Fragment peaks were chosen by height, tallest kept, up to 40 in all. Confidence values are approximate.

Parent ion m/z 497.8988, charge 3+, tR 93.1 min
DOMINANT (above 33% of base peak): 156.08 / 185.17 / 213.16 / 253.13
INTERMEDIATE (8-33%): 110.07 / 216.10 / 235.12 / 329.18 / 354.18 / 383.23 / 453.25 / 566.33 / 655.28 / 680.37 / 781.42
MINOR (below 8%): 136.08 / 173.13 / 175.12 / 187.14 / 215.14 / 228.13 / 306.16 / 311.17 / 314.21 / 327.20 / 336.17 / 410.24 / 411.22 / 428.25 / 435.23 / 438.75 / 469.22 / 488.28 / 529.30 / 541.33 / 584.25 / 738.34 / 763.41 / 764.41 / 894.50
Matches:
#1 [Carbamidomethyl]-HIMGQNVADYMR, probability 0.25
#2 H[Carbamidomethyl]IMGQNVADYMR, probability 0.10
#3 something else, probability 0.65
These differ only in where the modification sits.
Neutral mass: 1490.675 Da
What each peak is under the best match:
mz,ion
110.07,imm H
136.08,imm Y
175.12,y1
306.16,y2
469.22,y3
584.25,y4
655.28,y5
738.34,b6

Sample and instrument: Protein cleavage by trypsin. Mass spectrometer Q Exactive, fragmentation HCD.